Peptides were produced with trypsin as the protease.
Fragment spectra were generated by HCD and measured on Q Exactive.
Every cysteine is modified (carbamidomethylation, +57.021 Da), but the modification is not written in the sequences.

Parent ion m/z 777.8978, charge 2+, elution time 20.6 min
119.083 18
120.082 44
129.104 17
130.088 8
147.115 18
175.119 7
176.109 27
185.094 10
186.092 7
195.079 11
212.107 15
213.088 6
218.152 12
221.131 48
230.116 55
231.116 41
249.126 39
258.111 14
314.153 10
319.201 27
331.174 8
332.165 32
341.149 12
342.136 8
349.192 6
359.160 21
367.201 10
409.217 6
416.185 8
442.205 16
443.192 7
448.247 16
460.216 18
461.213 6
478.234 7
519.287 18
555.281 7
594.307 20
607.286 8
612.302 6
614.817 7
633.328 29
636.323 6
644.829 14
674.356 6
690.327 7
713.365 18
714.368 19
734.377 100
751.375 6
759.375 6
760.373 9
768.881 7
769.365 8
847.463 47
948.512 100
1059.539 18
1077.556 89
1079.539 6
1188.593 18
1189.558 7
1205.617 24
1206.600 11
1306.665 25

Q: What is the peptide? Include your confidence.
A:
1) FTTQETITNAETAK [99%]

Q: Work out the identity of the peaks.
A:
* 147.115 = y1+
* 218.152 = y2+
* 319.201 = y3+
* 448.247 = y4+
* 519.287 = y5+
* 633.328 = y6+
* 734.377 = y7+
* 847.463 = y8+
* 948.512 = y9+
* 1077.556 = y10+
* 1205.617 = y11+
* 1306.665 = y12+
* 249.126 = b2+
* 478.234 = b4+
* 607.286 = b5+
* 129.104 = y1-H2O+
* 130.088 = y1-NH3+
* 1059.539 = y10-H2O+
* 1188.593 = y11-NH3+
* 594.307 = y11-H2O++
* 644.829 = y12-H2O++
* 231.116 = b2-H2O+
* 332.165 = b3-H2O+
* 461.213 = b4-NH3+
* 221.131 = a2+
* 186.092 = int. NA
* 212.107 = int. TQ-H2O
* 230.116 = int. TQ
* 258.111 = int. QE
* 341.149 = int. TQE-H2O
* 359.160 = int. TQE
* 416.185 = int. TNAE
* 120.082 = immonium F

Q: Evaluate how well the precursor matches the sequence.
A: Against the calculated m/z of 777.8859, the error is +15.3 ppm.

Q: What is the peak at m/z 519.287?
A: m/z 519.287: y5+, the last 5 residues (AETAK), charge 1+.